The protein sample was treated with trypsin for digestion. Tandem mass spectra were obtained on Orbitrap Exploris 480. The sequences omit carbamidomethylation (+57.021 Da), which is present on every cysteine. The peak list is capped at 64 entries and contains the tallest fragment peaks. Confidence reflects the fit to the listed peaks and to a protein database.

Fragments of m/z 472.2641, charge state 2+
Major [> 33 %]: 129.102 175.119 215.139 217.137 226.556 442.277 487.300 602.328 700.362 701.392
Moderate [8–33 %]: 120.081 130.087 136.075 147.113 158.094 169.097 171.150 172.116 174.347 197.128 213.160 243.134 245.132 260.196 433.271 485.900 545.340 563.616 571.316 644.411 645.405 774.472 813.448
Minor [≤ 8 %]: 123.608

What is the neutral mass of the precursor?
In daltons, 942.514, from (m/z − 1.00728) × 2.

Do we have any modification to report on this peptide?
No reportable modification.

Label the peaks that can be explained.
{"158.094": "y(1)-NH3", "175.119": "y(1)", "215.139": "a(2)", "243.134": "b(2)", "487.300": "y(5)", "602.328": "y(6)", "701.392": "y(7)"}

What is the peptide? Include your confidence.
1. EIVDGLAAR	95%
Probably co-isolated: MLEEPLGR, 2+, precursor 472.75. Ions: b(2) 245.132, y(4) 442.277, y(5) 571.316, y(6) 700.362, y(7) 813.448